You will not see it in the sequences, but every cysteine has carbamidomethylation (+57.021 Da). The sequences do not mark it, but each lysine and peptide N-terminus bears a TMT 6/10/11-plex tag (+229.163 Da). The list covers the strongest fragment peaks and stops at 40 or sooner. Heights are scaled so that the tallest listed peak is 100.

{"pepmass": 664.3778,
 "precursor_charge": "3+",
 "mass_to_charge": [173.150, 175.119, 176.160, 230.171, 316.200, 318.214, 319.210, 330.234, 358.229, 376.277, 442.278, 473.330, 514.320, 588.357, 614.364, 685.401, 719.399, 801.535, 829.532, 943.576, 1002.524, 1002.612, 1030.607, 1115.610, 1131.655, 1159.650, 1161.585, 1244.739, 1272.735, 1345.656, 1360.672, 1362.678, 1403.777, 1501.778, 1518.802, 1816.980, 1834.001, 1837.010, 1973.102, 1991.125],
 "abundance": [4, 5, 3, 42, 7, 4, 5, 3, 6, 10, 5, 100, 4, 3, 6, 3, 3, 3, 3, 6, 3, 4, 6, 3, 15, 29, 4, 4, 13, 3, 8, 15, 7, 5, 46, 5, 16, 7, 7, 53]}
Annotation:
* 376.28 = y1+ +K
* 473.33 = y2+ +P
* 588.36 = y3+ +D
* 719.40 = y4+ +M
* 358.23 = b1+ +Q
* 829.53 = b3+ +NK
* 943.58 = b4+ +N
* 1030.61 = b5+ +S
* 1159.65 = b6+ +E
* 1272.74 = b7+ +L
* 1403.78 = b8+ +M
* 1518.80 = b9+ +D
* 1501.78 = b9-NH3+
* 330.23 = a1+
* 801.54 = a3+
* 1002.61 = a5+
* 1131.66 = a6+
* 1244.74 = a7+
* 1991.13 = parent+
* 230.17 = intact tag
Sequences that fit: {"QNKNSELMDPK": "firm"}
Molecular formula: C77[13C]12H150N19[15N]3O26S
Calculated monoisotopic mass: 1990.1126 Da
Error: -0.5 ppm
Bond coverage: 9 of 10
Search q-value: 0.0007
From protein: Golgi apparatus protein 1 (GLG1, Q92896)
Species: Homo sapiens
Measured neutral mass: 1990.112 Da

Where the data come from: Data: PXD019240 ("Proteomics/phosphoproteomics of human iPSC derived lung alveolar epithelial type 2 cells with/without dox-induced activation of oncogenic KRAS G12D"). Species of origin: Homo sapiens. Sample details: strain: iPSC line with NKX2-1 GFP and SFTPC tdTomato reporters; material: iPSC-derived alveolar epithelial type 2 cells; genotype: doxycycline-inducible KRAS G12D in AAVS1; extract: whole proteome; tmt mix: doxycycline vs vehicle. Enzymatic digestion was performed using trypsin. Mass spectrometer: Q Exactive HF-X. The peak lists were processed by MaxQuant, which moves fragments of known charge to their 1+ m/z.